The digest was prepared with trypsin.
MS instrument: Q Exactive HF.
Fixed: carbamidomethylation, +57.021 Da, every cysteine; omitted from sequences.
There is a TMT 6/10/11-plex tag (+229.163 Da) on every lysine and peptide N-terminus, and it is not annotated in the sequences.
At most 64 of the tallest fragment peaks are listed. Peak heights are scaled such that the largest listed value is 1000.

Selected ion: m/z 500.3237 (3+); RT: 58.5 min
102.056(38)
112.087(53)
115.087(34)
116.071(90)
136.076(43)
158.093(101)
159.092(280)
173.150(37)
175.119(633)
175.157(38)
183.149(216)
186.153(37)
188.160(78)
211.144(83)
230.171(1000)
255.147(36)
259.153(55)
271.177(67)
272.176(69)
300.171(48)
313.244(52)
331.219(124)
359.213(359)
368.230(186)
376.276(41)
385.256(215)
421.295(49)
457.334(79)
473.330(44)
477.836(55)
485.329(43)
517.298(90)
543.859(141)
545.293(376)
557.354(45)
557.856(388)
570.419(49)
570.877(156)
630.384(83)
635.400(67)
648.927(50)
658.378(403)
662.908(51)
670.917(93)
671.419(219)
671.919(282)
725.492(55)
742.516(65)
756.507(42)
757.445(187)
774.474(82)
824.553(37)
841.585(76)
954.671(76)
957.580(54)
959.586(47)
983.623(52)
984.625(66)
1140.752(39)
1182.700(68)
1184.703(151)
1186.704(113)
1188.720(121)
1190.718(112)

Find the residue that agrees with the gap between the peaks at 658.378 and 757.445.
The gap comes to 99.067. The residue that fits is valine (V), residue mass 99.068.

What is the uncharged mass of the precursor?
(m/z − 1.00728) × 3 = 1497.949 Da.

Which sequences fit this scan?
{"EWLVKPIR": "99%"}

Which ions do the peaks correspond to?
imm(E) 102.056 | imm(R-17) 112.087 | y1-17 158.093 | imm(W) 159.092 | y1 175.119 | int. PI-28 183.149 | int. PI 211.144 | whole tag 230.171 | y2-17 271.177 | int. WL-28 272.176 | int. WL 300.171 | a1 331.219 | b1 359.213 | y3-17 368.230 | y3 385.256 | y5^2+ 421.295 | int. VK 457.334 | y6^2+ 477.836 | a2 517.298 | b2 545.293 | b5^2+ 557.856 | int. LVK 570.419 | y7^2+ 570.877 | a3 630.384 | b3 658.378 | y4-17 725.492 | y4 742.516 | b4 757.445 | y5-17 824.553 | y5 841.585 | y6 954.671 | y7 1140.752

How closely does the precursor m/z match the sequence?
The error is +3.7 ppm relative to the theoretical m/z of 500.3218.

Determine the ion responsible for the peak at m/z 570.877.
What appears at m/z 570.877 is y7^2+, namely the last 7 residues (WLVKPIR), charge 2+.

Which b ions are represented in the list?
b1, b2, b3, b4 and b5.